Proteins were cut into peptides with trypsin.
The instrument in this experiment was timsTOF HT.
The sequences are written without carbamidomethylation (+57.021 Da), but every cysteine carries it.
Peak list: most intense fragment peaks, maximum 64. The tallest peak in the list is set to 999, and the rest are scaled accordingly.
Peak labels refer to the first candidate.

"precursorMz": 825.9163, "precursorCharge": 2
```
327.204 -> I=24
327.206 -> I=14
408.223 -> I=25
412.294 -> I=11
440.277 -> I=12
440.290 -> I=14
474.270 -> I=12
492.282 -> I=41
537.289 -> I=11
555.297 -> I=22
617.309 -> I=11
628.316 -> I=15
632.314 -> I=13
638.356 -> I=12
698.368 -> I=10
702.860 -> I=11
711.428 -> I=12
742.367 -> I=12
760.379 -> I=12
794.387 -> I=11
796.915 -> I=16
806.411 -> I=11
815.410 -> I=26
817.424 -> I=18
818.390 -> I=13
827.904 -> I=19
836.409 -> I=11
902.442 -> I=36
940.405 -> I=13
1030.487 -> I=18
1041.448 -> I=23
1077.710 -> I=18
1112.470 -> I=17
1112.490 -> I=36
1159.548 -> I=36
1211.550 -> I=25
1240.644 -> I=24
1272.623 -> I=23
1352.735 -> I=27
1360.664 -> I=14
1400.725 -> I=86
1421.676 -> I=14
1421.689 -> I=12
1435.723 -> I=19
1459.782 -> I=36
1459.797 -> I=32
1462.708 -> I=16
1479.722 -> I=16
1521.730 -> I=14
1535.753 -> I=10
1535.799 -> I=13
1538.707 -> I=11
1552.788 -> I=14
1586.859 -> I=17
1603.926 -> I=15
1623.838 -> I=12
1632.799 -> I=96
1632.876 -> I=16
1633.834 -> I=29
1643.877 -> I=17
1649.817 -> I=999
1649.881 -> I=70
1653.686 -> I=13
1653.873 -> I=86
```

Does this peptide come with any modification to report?
No, there is none to report.

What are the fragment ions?
408.223  y4
555.297  y5 +F
815.410  y7 +PY
902.442  y8 +S
1030.487  y9 +Q
1159.548  y10 +E
1272.623  y11 +L
1400.725  y12 +K
492.282  b4
836.409  b7 +EQS
628.316  y11-NH3^2+
474.270  b4-H2O
818.390  b7-H2O

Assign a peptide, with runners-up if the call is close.
SYKLEQSPYFGFGK
Chance of being right: 99%
Probable co-eluting peptide: VLNIVATGETYEDAR, charge 2, m/z 825.92; its peaks: b3 327.204, b4 440.290, y8 940.405, y9 1041.448, y10 1112.490, y11 1211.550